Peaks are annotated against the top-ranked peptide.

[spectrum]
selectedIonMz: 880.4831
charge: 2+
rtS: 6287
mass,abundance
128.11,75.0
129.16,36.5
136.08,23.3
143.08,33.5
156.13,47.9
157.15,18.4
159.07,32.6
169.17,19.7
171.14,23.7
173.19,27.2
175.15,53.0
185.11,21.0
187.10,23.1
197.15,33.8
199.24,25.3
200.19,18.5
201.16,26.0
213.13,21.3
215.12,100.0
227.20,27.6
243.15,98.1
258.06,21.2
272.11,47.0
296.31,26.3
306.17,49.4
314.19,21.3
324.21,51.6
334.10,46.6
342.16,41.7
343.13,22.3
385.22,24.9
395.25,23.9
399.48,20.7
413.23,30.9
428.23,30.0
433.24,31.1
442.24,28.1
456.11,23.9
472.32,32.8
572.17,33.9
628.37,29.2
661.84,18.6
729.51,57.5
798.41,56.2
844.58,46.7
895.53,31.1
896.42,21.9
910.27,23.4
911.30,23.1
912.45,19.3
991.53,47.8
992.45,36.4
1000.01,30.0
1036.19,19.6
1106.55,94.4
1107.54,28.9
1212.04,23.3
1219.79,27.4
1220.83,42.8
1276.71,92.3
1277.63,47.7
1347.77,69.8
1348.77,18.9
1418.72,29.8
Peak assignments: y1 at 175.15, y6 at 628.37, y7 at 729.51, y8 at 844.58, y9 at 991.53, y10 at 1106.55, y11 at 1219.79, y12 at 1276.71, y13 at 1347.77, y14 at 1418.72, b2 at 243.15, b3 at 342.16, b4 at 413.23, b3-H2O at 324.21, b4-H2O at 395.25, a2 at 215.12, a3 at 314.19, a4 at 385.22, y9 isotope at 992.45, y10 isotope at 1107.54, y12 isotope at 1277.63, y13 isotope at 1348.77
Sequence: ELVAAGLDFDTALAVVR
Reliability: 99%
Also possible: none in contention
Modified residues: none
Explained intensity: 46%
Cleavages seen: 11 of 16
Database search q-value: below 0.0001
Protein: glycogen phosphorylase (MSMEG_4915, A0R1Y2)

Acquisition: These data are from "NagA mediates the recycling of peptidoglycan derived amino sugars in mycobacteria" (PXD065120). Species of origin: Mycolicibacterium smegmatis. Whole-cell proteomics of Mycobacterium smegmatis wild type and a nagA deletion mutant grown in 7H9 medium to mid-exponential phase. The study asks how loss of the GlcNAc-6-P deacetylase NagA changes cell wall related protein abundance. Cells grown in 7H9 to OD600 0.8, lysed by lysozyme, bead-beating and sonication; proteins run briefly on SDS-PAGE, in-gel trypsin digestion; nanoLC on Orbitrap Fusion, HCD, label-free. Recorded for this sample: material: whole cells; medium: Middlebrook 7H9; time: mid-exponential phase (OD600 0.8); genotype: nagA deletion mutant. Proteins were cut into peptides with trypsin. The instrument was Orbitrap Fusion. Fragments were measured at unit resolution, so match them within 0.5 m/z.